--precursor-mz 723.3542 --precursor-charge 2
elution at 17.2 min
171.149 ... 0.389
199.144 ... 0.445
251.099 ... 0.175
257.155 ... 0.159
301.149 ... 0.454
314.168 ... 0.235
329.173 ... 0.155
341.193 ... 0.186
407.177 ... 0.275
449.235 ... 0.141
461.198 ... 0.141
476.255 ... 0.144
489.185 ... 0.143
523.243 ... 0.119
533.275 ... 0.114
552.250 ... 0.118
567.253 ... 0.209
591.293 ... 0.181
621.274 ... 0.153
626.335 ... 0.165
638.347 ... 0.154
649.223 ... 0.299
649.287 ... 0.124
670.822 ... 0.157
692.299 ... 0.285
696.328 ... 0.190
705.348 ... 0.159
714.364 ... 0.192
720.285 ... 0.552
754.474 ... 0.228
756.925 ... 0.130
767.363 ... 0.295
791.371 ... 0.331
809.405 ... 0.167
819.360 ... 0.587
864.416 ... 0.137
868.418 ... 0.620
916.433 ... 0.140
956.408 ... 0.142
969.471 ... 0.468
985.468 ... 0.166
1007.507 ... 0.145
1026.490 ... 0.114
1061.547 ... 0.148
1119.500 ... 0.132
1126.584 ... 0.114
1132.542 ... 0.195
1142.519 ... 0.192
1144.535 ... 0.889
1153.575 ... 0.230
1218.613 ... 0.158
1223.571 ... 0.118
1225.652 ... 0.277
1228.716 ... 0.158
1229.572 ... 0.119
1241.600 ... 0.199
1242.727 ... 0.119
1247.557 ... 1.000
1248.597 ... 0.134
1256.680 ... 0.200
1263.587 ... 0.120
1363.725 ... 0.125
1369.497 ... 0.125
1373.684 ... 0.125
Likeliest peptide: VVDYTTAKEFADS
Estimated probability: 0.99
PTMs: none; Error: +15.0 ppm; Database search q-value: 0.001; Source protein: Ras-related protein Rab-1A (RAB1A, P62820); Species: Homo sapiens; Precursor neutral mass: 1444.694 Da; Order taken from the database: K8-E9, F10-A11
Identified fragments:
171.149 ... 0.389 (a2)
199.144 ... 0.445 (b2)
251.099 ... 0.175 (none)
257.155 ... 0.159 (none)
301.149 ... 0.454 (none)
314.168 ... 0.235 (b3)
329.173 ... 0.155 (none)
341.193 ... 0.186 (none)
407.177 ... 0.275 (none)
449.235 ... 0.141 (none)
461.198 ... 0.141 (none)
476.255 ... 0.144 (int(AKEF))
489.185 ... 0.143 (none)
523.243 ... 0.119 (none)
533.275 ... 0.114 (none)
552.250 ... 0.118 (none)
567.253 ... 0.209 (none)
591.293 ... 0.181 (none)
621.274 ... 0.153 (none)
626.335 ... 0.165 (none)
638.347 ... 0.154 (none)
649.223 ... 0.299 (none)
649.287 ... 0.124 (none)
670.822 ... 0.157 (b12++)
692.299 ... 0.285 (none)
696.328 ... 0.190 (y6)
705.348 ... 0.159 (none)
714.364 ... 0.192 (parent-H2O++)
720.285 ... 0.552 (none)
754.474 ... 0.228 (none)
756.925 ... 0.130 (none)
767.363 ... 0.295 (y7)
791.371 ... 0.331 (none)
809.405 ... 0.167 (none)
819.360 ... 0.587 (none)
864.416 ... 0.137 (none)
868.418 ... 0.620 (y8)
916.433 ... 0.140 (none)
956.408 ... 0.142 (none)
969.471 ... 0.468 (y9)
985.468 ... 0.166 (none)
1007.507 ... 0.145 (b9)
1026.490 ... 0.114 (none)
1061.547 ... 0.148 (none)
1119.500 ... 0.132 (none)
1126.584 ... 0.114 (none)
1132.542 ... 0.195 (y10)
1142.519 ... 0.192 (none)
1144.535 ... 0.889 (none)
1153.575 ... 0.230 (none)
1218.613 ... 0.158 (none)
1223.571 ... 0.118 (none)
1225.652 ... 0.277 (b11)
1228.716 ... 0.158 (none)
1229.572 ... 0.119 (y11-H2O)
1241.600 ... 0.199 (none)
1242.727 ... 0.119 (none)
1247.557 ... 1.000 (y11)
1248.597 ... 0.134 (none)
1256.680 ... 0.200 (none)
1263.587 ... 0.120 (none)
1363.725 ... 0.125 (none)
1369.497 ... 0.125 (none)
1373.684 ... 0.125 (none)

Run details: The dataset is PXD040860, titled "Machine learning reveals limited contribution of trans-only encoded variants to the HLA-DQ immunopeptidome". Derived from Homo sapiens. Data were acquired on peptides that had not been treated with a protease. Mass spectrometer used: TripleTOF 5600.